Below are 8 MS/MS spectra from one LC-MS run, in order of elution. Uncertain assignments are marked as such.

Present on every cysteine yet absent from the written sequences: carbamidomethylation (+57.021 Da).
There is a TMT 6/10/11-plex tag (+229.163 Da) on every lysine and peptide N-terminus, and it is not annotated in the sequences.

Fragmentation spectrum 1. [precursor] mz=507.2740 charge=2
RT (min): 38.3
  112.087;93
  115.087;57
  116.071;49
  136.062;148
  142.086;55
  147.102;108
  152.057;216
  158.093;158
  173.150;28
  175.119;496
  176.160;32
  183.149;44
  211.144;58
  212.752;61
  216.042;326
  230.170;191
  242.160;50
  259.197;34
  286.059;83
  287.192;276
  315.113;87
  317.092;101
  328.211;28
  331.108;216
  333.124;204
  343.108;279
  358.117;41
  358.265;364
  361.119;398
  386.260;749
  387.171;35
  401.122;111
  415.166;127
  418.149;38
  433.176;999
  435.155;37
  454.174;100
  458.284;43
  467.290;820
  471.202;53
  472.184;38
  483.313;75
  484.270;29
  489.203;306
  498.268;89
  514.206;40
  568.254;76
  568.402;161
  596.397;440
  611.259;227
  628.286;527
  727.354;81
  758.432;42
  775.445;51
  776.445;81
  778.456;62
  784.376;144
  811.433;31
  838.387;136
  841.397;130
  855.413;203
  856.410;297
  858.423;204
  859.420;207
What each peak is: nothing assigned
Peptide matches: no peptide assigned
Measured neutral mass: 1012.533 Da

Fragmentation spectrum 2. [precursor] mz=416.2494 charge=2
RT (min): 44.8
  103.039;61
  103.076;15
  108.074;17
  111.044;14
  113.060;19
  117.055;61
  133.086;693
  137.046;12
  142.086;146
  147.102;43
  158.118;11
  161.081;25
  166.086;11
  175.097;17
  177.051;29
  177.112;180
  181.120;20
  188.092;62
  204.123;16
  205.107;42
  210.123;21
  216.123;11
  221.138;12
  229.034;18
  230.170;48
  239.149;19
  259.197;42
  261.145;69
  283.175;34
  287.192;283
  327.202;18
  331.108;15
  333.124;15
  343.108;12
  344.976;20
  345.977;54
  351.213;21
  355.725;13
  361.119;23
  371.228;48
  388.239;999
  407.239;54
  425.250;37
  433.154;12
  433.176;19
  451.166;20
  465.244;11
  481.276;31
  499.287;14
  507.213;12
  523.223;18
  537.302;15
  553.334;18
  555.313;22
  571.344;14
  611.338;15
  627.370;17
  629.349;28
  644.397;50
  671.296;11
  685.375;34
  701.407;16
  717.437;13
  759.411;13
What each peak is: nothing assigned
Peptide matches: no reliable match
Measured neutral mass: 830.484 Da

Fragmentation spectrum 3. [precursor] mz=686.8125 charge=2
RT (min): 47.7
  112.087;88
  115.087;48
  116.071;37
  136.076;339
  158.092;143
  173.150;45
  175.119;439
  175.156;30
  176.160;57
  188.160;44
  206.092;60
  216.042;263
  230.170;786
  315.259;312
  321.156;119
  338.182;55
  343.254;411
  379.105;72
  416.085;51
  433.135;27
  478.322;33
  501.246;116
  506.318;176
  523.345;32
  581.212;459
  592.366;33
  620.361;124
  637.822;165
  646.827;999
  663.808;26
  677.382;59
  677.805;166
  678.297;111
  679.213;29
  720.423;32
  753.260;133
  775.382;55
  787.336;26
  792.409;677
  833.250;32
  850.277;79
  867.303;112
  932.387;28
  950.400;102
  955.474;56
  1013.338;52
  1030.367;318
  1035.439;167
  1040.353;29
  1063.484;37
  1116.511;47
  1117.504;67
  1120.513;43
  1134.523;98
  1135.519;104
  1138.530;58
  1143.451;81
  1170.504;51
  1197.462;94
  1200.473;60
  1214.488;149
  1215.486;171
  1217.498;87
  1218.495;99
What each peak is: 175.119 y1 | 338.182 y2 | 581.212 y3 | 753.260 y5 | 867.303 y6 | 1030.367 y7 | 343.254 b1 | 506.318 b2 | 620.361 b3 | 677.382 b4 | 792.409 b5 | 1035.439 b6 | 158.092 y1-17 | 321.156 y2-17 | 679.213 y4-17 | 850.277 y6-17 | 1013.338 y7-17 | 775.382 b5-17 | 315.259 a1 | 478.322 a2 | 592.366 a3 | 637.822 p-98^2 | 677.805 p-18^2 | 678.297 p-17^2 | 416.085 int(GDY(ph)) | 112.087 imm. R-17 | 136.076 imm. Y | 216.042 imm. Y(ph) | 230.170 whole tag
Peptide matches:
1. IYNGDY(ph)YR	confident
Monoisotopic mass: 1371.6063 Da; Mass error: +3.0 ppm; Bonds covered: 7 of 7; Measured neutral mass: 1371.610 Da

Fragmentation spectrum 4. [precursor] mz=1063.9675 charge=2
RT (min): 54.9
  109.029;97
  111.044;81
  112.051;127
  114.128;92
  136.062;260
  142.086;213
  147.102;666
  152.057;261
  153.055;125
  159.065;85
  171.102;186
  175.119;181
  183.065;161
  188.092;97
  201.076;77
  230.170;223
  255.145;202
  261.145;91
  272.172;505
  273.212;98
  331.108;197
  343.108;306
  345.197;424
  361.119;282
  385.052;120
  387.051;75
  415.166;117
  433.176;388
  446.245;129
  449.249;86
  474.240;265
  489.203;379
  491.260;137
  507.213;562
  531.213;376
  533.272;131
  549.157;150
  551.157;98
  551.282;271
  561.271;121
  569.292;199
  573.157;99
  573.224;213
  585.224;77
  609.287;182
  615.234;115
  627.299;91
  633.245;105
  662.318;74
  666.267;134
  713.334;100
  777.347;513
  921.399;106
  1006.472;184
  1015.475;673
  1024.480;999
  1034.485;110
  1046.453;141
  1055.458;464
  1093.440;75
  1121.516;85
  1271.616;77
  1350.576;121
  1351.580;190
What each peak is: 175.119 y1 | 272.172 y2 | 1093.440 y9 | 1350.576 y12 | 345.197 b1 | 474.240 b2 | 561.271 b3 | 662.318 b4 | 777.347 b5 | 921.399 b7 | 1034.485 b8 | 1121.516 b9 | 255.145 y2-17 | 446.245 a2 | 533.272 a3 | 230.170 whole tag | 1351.580 y12 isotope
Peptide matches:
1. DESTDSGLSMSSY(ph)SVPR	probable
Monoisotopic mass: 2125.9078 Da; Mass error: +6.0 ppm; Bonds covered: 10 of 16; Measured neutral mass: 2125.920 Da

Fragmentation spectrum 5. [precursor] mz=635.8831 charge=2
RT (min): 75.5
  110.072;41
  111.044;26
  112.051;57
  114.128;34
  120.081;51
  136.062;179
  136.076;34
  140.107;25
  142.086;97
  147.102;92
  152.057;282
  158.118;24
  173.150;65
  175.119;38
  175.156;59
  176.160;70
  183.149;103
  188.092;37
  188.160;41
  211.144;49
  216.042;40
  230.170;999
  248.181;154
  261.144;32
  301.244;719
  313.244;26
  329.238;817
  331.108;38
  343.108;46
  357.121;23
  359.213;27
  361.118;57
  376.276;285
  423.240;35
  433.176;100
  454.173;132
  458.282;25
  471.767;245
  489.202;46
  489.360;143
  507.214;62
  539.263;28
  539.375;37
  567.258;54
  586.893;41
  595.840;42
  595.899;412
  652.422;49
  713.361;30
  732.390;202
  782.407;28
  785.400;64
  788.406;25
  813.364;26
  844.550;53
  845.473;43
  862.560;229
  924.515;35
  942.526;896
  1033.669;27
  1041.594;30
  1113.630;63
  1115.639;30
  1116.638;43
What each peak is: nothing assigned
Peptide matches: unknown
Measured neutral mass: 1269.752 Da

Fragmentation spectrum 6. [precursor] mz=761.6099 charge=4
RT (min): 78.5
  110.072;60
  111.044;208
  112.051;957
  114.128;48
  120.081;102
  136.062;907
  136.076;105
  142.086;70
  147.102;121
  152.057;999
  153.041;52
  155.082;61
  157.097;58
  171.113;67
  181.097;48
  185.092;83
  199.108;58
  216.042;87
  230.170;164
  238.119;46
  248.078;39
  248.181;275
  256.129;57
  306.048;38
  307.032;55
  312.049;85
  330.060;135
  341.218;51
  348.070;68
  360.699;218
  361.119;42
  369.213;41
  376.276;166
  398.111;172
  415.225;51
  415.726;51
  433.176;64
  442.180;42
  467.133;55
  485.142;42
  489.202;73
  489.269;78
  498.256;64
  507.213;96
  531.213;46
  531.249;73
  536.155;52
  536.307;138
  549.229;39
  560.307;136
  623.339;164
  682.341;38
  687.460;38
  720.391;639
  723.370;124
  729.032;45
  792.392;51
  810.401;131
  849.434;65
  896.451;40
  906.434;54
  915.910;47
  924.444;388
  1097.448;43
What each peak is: 376.276 y1 | 536.307 y2 | 623.339 y3 | 720.391 y4 | 360.699 y4^2 | 849.434 y5 | 489.269 b2 | 560.307 b3 | 723.370 b4 | 810.401 b5 | 924.444 b6 | 792.392 b5-18 | 906.434 b6-18 | 896.451 a6 | 238.119 int(PTG-18) | 256.129 int(PTG) | 369.213 int(PTGL) | 398.111 int(PGY(ph)) | 485.142 int(PGY(ph)S) | 498.256 int(PTGLE) | 120.081 imm. F | 136.076 imm. Y | 216.042 imm. Y(ph) | 230.170 whole tag
Peptide matches:
1. MQAYSNPGY(ph)SSFPSPTGLEPSCK	possible
2. MQAYSNPGYSSFPS(ph)PTGLEPSCK	unlikely
3. MQAYSNPGYS(ph)SFPSPTGLEPSCK	unlikely
4. MQAYSNPGYSS(ph)FPSPTGLEPSCK	unlikely
Measured neutral mass: 3042.410 Da

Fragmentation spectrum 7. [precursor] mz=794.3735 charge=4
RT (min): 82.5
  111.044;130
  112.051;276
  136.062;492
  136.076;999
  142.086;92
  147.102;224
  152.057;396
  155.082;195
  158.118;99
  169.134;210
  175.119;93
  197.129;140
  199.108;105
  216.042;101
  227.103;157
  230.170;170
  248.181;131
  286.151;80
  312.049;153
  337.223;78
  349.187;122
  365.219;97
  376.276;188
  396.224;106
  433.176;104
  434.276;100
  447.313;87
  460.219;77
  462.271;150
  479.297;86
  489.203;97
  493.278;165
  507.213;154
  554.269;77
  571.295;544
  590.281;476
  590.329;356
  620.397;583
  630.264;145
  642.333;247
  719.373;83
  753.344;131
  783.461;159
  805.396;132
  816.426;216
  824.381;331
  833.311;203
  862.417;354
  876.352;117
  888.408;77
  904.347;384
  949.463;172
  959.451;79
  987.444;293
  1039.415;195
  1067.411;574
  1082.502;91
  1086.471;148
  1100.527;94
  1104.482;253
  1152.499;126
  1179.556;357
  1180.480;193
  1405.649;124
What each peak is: 175.119 y1 | 571.295 y5 | 286.151 y5^2 | 642.333 y6 | 805.396 y7 | 862.417 y8 | 1082.502 y10 | 1179.556 y11 | 1405.649 y13 | 949.463 y18^2 | 590.281 b4 | 833.311 b5 | 904.347 b6 | 1067.411 b7 | 554.269 y5-17 | 876.352 a6 | 1039.415 a7 | 349.187 int(PPPG) | 365.219 int(PPGL) | 396.224 int(PGLQ) | 462.271 int(PPPGL) | 493.278 int(PPGLQ) | 590.329 int(PPPGLQ) | 136.076 imm. Y | 216.042 imm. Y(ph) | 230.170 whole tag
Peptide matches:
1. GGMDY(ph)AYIPPPGLQPEPGYGYAPNQGR	likely
2. GGMDYAY(ph)IPPPGLQPEPGYGYAPNQGR	unlikely
Measured neutral mass: 3173.465 Da

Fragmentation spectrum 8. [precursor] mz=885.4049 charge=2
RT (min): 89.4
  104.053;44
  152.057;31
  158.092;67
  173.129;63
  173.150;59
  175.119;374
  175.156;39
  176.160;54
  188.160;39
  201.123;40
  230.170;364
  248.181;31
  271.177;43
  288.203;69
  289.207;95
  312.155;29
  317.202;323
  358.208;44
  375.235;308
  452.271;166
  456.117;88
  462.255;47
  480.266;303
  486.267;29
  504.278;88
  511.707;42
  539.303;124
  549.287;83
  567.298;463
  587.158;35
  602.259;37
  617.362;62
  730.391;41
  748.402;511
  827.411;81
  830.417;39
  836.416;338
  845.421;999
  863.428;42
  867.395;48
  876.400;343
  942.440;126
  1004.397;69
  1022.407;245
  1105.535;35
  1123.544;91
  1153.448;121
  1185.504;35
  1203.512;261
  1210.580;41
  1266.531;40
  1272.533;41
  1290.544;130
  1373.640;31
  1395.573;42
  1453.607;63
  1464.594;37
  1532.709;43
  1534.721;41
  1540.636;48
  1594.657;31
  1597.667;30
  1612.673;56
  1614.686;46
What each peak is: 175.119 y1 | 288.203 y2 | 375.235 y3 | 504.278 y4 | 617.362 y5 | 748.402 y6 | 863.428 y7 | 1203.512 y9 | 602.259 y9^2 | 1290.544 y10 | 1453.607 y11 | 317.202 b1 | 480.266 b2 | 567.298 b3 | 1022.407 b6 | 1153.448 b7 | 1266.531 b8 | 1395.573 b9 | 158.092 y1-17 | 271.177 y2-17 | 358.208 y3-17 | 486.267 y4-18 | 730.391 y6-18 | 845.421 y7-18 | 1185.504 y9-18 | 1272.533 y10-18 | 462.255 b2-18 | 549.287 b3-18 | 1004.397 b6-18 | 1464.594 b10-18 | 289.207 a1 | 452.271 a2 | 539.303 a3 | 836.416 p-98^2 | 876.400 p-18^2 | 173.129 int(SI-28) | 201.123 int(SI) | 456.117 int(PY(ph)D) | 587.158 int(PY(ph)DM) | 104.053 imm. M | 230.170 whole tag
Peptide matches:
1. SYSPY(ph)DMLESIR	confident
Monoisotopic mass: 1768.7946 Da; Mass error: +0.4 ppm; Bonds covered: 10 of 11; Measured neutral mass: 1768.795 Da

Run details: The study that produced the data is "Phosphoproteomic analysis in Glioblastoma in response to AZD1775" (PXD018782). Organism of origin: Homo sapiens. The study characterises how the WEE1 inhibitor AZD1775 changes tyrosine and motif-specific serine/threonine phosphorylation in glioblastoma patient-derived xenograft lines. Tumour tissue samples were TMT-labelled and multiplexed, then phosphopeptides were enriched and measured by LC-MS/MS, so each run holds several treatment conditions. Recorded for this sample: strain: patient-derived xenograft line GBM22; material: glioblastoma xenograft tumour tissue; health: glioblastoma; method: TMT10plex labelling. Peptides were generated by digestion with trypsin. Note that fragmentation was by HCD.